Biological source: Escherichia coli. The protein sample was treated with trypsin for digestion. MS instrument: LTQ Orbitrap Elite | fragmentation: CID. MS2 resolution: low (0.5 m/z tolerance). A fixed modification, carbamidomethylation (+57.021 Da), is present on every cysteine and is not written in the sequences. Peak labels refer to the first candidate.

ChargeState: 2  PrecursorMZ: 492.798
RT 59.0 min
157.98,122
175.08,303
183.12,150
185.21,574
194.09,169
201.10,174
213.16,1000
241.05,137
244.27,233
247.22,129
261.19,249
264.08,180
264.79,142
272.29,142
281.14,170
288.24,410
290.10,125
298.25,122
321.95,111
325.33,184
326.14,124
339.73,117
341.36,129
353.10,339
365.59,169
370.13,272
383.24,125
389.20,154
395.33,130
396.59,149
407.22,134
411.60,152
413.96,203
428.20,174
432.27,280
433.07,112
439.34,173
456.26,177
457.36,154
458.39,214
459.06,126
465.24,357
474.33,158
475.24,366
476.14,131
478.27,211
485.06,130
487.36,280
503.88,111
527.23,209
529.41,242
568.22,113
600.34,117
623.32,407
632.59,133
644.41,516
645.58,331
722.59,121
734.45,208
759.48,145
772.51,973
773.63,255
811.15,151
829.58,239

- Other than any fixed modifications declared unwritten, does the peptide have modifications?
  No, nothing to report.

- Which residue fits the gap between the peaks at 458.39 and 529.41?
  The spacing of 71.02 matches alanine (A), whose residue mass is 71.04.

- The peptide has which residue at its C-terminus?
  R (arginine).

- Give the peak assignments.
  175.08 is y1+; 288.24 is y2+; 458.39 is y4+; 529.41 is y5+; 644.41 is y6+; 772.51 is y7+; 213.16 is b2+; 341.36 is b3+; 456.26 is b4+; 527.23 is b5+; 185.21 is a2+; 773.63 is y7+ isotope

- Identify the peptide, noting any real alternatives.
  LVQDAGIIR - 99%

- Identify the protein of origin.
  DNA-3-methyladenine glycosylase 1 (tag, P05100), residues 79 to 87.

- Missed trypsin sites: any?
  Zero missed sites.

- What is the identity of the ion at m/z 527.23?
  At m/z 527.23: b5+, corresponding to the first 5 residues (LVQDA), charge 1+.